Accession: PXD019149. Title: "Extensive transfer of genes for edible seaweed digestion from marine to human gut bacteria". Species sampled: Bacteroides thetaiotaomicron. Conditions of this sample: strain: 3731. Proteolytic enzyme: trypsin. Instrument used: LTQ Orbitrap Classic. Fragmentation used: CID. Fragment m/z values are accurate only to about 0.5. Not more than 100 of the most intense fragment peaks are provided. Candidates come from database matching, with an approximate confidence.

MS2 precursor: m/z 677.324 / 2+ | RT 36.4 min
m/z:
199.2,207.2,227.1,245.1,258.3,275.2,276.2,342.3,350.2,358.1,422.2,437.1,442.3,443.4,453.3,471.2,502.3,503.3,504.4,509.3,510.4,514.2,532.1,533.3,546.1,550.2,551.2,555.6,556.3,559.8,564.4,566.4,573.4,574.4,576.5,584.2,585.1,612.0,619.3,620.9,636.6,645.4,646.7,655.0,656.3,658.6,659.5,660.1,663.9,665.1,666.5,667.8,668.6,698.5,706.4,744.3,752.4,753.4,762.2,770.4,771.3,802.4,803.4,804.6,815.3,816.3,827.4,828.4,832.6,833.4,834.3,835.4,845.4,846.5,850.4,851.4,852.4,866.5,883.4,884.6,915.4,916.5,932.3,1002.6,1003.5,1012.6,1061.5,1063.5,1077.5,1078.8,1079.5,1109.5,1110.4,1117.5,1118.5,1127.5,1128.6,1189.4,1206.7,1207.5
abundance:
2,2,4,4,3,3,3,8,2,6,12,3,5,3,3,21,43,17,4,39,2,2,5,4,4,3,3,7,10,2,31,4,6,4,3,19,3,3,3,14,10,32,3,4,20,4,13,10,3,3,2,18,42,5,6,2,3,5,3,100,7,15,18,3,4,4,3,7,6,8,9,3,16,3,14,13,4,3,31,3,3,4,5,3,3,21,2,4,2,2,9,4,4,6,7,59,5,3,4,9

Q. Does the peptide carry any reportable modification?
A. Yes, record oxidation on M7 and oxidation on M9.

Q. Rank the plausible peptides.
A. ILDEINM[Oxidation]SM[Oxidation]QK (confidence 0.99)

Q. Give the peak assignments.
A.
- a2+, 199.2
- b2+, 227.1
- y2+, 275.2
- b3+, 342.3
- y3+, 422.2
- b4-H2O+, 453.3
- b4+, 471.2
- y4+, 509.3
- y4+ 13C, 510.4
- a5+, 556.3
- y9++, 564.4
- b5-H2O+, 566.4
- b5+, 584.2
- b5+ 13C, 585.1
- y10++, 620.9
- y5+, 656.3
- p-H2O++, 668.6
- b6+, 698.5
- y6-H2O+, 752.4
- y6+, 770.4
- y6+ 13C, 771.3
- b7-H2O+, 827.4
- b7-NH3+, 828.4
- b7+, 845.4
- b7+ 13C, 846.5
- y7+, 883.4
- y7+ 13C, 884.6
- b8-NH3+, 915.4
- y8+, 1012.6
- b9-H2O+, 1061.5
- b9+, 1079.5
- y9-H2O+, 1109.5
- y9-NH3+, 1110.4
- y9+, 1127.5
- y9+ 13C, 1128.6
- b10+, 1207.5

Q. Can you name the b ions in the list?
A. b2, b3, b4, b5, b6, b7, b9 and b10.

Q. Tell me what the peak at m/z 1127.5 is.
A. The ion y9+ gives the peak at m/z 1127.5; it corresponds to the last 9 residues (DEINMSMQK), charge 1+.